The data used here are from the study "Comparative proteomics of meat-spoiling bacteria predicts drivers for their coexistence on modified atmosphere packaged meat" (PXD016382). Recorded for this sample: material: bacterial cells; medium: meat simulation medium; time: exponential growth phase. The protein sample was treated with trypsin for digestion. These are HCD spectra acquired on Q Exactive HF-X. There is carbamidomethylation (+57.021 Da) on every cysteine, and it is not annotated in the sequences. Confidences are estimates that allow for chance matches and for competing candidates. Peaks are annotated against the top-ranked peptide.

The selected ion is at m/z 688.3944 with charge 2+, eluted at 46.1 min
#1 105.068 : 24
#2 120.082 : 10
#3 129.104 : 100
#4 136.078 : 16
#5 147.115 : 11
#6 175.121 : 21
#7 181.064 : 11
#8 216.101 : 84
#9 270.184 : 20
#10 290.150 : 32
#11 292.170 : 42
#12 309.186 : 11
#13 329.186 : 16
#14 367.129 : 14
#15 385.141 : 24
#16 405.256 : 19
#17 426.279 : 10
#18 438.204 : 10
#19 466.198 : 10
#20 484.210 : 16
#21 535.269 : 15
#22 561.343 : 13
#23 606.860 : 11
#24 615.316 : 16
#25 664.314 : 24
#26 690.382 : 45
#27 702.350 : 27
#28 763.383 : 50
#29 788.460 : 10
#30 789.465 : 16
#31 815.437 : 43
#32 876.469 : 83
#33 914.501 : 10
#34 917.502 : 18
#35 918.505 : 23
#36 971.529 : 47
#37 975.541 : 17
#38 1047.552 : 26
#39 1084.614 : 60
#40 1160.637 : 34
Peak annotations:
y1	175.121
y2	290.150
y5	615.316
y6	702.350
y7	815.437
y8	914.501
y9	971.529
y10	1084.614
y11^2	606.860
b2	292.170
b3	405.256
b5	561.343
int(LGV)	270.184
Y immonium	136.078
Likeliest peptide: YKLGVLSPIDDR (confidence 0.99)
PTMs: none
Molecular formula: C62H102N16O19
Theoretical neutral mass: 1374.7507 Da
Cleavages seen: 9 of 11
Source protein: Isoleucine--tRNA ligase (ileS, A0AAW8R899)
Location: 339-350
Protein's organism: Carnobacterium divergens
Residues the ladder does not order: P8-D10